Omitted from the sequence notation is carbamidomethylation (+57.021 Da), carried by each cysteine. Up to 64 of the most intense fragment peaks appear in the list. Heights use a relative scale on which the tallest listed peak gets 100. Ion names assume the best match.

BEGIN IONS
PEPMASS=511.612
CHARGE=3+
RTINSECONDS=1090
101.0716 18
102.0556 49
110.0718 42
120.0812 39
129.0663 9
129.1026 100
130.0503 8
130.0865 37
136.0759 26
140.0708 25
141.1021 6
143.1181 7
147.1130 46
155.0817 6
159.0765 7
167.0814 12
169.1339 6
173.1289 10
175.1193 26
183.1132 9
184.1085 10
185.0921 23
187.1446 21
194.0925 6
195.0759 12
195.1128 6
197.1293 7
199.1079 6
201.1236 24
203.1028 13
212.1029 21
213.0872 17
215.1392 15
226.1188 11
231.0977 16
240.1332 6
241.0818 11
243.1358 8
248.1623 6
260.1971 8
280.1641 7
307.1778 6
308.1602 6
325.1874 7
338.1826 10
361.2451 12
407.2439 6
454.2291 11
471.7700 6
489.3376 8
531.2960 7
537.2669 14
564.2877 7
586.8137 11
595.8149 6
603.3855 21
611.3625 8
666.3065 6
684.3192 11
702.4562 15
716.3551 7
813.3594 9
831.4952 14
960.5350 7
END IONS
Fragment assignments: 147.1130 y1 +K; 260.1971 y2 +L; 361.2451 y3 +T; 489.3376 y4 +K; 603.3855 y5 +N; 702.4562 y6 +V; 831.4952 y7 +E; 960.5350 y8 +E; 531.2960 y9(2+) +T; 595.8149 y10(2+) +E; 129.1026 y1-H2O; 130.0865 y1-NH3; 407.2439 y7-H2O(2+); 471.7700 y8-H2O(2+); 586.8137 y10-H2O(2+); 212.1029 b2-H2O; 213.0872 b2-NH3; 325.1874 b3-H2O; 454.2291 b4-H2O; 684.3192 b6-H2O; 813.3594 b7-H2O; 101.0716 a1; 102.0556 imm E
Call: QTIETEEVNKTLK
Chance of being right: 99%
Mods: none
Elemental formula: C65H113N17O25
Calculated mass: 1531.8094 Da
Explained intensity: 47%
Backbone bonds with an ion: 10 of 12
Neutral mass: 1531.814 Da
Residues the ladder does not order: Q1-I3

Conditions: Organism: Homo sapiens. The sample: material: peripheral blood mononuclear cells; treatment: inflammatory stimulation plus dexamethasone; extract: cytoplasmic proteins. Proteins were digested with trypsin. Ion dissociation was performed by HCD.